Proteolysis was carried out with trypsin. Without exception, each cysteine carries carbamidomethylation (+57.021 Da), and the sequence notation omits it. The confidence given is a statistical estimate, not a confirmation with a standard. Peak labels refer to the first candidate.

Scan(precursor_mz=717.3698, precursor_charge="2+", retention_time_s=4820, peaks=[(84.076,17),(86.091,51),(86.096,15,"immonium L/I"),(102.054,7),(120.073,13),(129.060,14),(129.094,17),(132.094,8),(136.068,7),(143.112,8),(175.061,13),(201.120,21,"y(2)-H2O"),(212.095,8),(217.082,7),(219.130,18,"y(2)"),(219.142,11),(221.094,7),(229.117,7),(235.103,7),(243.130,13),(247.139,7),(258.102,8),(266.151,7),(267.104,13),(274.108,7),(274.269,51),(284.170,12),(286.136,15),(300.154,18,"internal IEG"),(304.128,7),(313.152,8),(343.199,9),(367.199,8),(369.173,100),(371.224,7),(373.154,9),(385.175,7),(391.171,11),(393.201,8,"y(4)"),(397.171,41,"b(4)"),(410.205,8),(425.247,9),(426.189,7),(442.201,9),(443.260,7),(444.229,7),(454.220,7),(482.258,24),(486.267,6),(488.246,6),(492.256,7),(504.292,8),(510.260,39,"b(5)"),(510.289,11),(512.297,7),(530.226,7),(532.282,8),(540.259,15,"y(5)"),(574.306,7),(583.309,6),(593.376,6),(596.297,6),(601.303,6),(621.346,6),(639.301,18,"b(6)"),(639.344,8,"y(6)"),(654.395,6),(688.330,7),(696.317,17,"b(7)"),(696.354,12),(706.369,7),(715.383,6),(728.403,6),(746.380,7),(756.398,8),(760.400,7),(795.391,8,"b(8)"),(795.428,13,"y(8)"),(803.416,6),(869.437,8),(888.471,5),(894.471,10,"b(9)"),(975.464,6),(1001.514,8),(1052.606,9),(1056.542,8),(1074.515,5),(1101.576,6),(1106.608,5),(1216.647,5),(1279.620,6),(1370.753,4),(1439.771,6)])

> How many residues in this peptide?
It has 14 residues.

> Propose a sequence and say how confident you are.
[Gln->pyro-Glu]-QGDIIEGVVFSSSL
Chance of being right: 99%
Close rivals: nothing close